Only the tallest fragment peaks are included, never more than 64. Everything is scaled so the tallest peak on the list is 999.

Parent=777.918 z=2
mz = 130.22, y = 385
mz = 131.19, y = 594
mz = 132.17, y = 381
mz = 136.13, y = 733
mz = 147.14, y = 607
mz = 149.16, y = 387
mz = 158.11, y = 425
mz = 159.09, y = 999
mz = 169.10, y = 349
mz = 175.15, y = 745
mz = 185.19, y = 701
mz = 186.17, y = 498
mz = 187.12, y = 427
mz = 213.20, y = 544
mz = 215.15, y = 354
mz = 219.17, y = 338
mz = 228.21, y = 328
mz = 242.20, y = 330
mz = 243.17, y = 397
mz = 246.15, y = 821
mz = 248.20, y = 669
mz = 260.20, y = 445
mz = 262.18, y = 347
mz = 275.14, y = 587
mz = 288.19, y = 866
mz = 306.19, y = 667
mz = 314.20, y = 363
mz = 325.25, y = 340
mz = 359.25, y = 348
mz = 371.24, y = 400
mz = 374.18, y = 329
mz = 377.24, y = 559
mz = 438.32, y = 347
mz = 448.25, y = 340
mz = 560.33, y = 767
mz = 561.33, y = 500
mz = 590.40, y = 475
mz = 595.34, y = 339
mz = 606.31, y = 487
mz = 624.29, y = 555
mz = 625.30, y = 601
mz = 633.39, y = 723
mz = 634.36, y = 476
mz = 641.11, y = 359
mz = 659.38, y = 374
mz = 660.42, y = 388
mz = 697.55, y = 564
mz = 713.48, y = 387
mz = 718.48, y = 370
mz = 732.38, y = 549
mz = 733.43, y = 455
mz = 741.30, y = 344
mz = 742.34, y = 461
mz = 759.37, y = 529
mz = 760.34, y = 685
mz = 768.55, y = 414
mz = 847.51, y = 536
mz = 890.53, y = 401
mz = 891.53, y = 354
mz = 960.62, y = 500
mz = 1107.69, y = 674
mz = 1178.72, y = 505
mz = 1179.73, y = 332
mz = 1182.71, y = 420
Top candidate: ASFAAFLEKDQVTK (very strong)
Calculated mass: 1553.8090 Da
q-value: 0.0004
Protein match: Dynein heavy chain, putative (Tb11.02.0760, Q386I6)
Residues: 1033-1046
Protein's organism: Trypanosoma brucei
Precursor neutral mass: 1553.821 Da
Interpreted peaks: a(2) 131.19; y(1) 147.14; b(2) 159.09; y(2) 248.20; b(3)-H2O 288.19; b(3) 306.19; b(4)-H2O 359.25; b(4) 377.24; b(5) 448.25; y(5) 590.40; b(6) 595.34; y(6) 718.48; y(7) 847.51; y(8) 960.62; y(9) 1107.69; y(10) 1178.72; y(10) isotope 1179.73

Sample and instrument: organism=Trypanosoma brucei. Sample details: strain: procyclic form 29-13; material: mitochondrial extract; extract: streptavidin pulldown of biotinylated proteins; genotype: parental (no TurboID). Cleavage enzyme: trypsin. Mass spectrometer: Orbitrap Fusion Lumos. Fragmentation method: HCD. Fragments were measured at unit resolution, so match them within 0.5 m/z.